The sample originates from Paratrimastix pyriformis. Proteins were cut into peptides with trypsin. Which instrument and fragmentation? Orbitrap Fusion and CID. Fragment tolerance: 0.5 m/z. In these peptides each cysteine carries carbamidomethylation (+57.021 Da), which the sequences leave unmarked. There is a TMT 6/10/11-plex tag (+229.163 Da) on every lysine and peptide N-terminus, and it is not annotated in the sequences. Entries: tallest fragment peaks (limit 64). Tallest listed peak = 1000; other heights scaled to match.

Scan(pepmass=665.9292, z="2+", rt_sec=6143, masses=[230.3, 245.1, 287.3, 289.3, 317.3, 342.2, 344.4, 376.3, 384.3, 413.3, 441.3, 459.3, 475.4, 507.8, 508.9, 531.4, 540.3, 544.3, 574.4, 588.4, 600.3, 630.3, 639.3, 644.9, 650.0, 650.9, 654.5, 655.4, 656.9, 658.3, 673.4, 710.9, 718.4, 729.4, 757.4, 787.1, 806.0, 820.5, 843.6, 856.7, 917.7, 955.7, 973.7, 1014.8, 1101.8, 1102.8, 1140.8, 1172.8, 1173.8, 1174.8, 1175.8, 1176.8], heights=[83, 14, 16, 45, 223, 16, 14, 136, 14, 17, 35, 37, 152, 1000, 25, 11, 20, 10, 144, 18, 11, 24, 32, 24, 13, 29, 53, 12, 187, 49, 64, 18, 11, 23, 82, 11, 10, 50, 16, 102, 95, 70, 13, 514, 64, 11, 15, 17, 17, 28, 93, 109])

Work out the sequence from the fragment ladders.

Precursor record: m/z 665.9292 | charge 2+ | neutral mass 1329.844 Da.

y ladder (C-terminus first), start = water + proton (19.018):
y1 376.3: +357.3 = K(+229.16)
y2 475.4: +99.1 = V
y3 574.4: +99.0 = V
y4 673.4: +99.0 = V
y5 820.5: +147.1 = F
y6 917.7: +97.2 = P
y7 1014.8: +97.1 = P
Remaining mass between the last y ion and MH+: 316.1 = S with the terminal +229.16

The b ions, taken from the N-terminus, build up from a proton (1.007):
b1 317.3: +316.3 = S with the terminal +229.16
b? 658.3: +341.0 = an unassigned stretch
b? 757.4: +99.1 = V
b? 856.7: +99.3 = V
b? 955.7: +99.0 = V
Subtracting water and the last b ion from MH+: 357.1 = K(+229.16)

Peptide: SPPFVVVK | calculated mass: 1329.843 Da.

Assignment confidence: near certain
Explained peaks: 376.3 is y1; 475.4 is y2; 574.4 is y3; 673.4 is y4; 820.5 is y5; 917.7 is y6; 459.3 is y6++; 1014.8 is y7; 507.8 is y7++; 317.3 is b1; 658.3 is b4; 757.4 is b5; 856.7 is b6; 955.7 is b7; 289.3 is a1; 729.4 is a5; 656.9 is precursor-H2O++